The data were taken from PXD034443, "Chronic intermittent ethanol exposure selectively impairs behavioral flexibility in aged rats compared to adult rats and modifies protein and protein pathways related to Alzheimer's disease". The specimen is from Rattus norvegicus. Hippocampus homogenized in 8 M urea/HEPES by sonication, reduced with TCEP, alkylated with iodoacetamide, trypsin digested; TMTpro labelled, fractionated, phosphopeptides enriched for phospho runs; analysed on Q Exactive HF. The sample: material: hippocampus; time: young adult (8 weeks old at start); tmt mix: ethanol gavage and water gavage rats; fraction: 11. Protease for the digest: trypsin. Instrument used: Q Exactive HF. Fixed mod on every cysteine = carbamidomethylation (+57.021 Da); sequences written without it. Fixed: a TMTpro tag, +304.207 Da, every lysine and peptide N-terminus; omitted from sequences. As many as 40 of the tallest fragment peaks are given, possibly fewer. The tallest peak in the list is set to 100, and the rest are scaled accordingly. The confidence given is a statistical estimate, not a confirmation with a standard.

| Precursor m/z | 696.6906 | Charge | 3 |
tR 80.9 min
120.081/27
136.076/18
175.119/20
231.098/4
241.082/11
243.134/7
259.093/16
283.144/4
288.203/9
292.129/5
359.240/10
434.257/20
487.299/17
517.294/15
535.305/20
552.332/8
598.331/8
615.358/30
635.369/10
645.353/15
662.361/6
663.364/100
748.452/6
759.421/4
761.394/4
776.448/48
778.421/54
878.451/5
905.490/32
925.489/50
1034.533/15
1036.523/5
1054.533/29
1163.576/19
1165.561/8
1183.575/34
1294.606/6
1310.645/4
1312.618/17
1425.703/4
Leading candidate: ETQLEEEFYQQALR - 0.99
Mods: only the fixed ones | Intensity explained: 97% | Bond coverage: 13 of 13 | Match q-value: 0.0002 | Observed mass: 2087.050 Da
Assignments: 120.081 (immonium F) | 136.076 (immonium Y) | 175.119 (y1) | 231.098 (internal EE-CO) | 241.082 (internal EE-H2O) | 243.134 (internal LE) | 259.093 (internal EE) | 288.203 (y2) | 292.129 (internal YQ) | 359.240 (y3) | 434.257 (b1) | 487.299 (y4) | 517.294 (b2-H2O) | 535.305 (b2) | 598.331 (y5-NH3) | 615.358 (y5) | 635.369 (a3) | 645.353 (b3-H2O) | 663.364 (b3) | 748.452 (a4) | 759.421 (b4-NH3) | 761.394 (y6-NH3) | 776.448 (b4) | 778.421 (y6) | 905.490 (b5) | 925.489 (y7) | 1034.533 (b6) | 1036.523 (y8-H2O) | 1054.533 (y8) | 1163.576 (b7) | 1165.561 (y9-H2O) | 1183.575 (y9) | 1294.606 (y10-H2O) | 1310.645 (b8) | 1312.618 (y10) | 1425.703 (y11)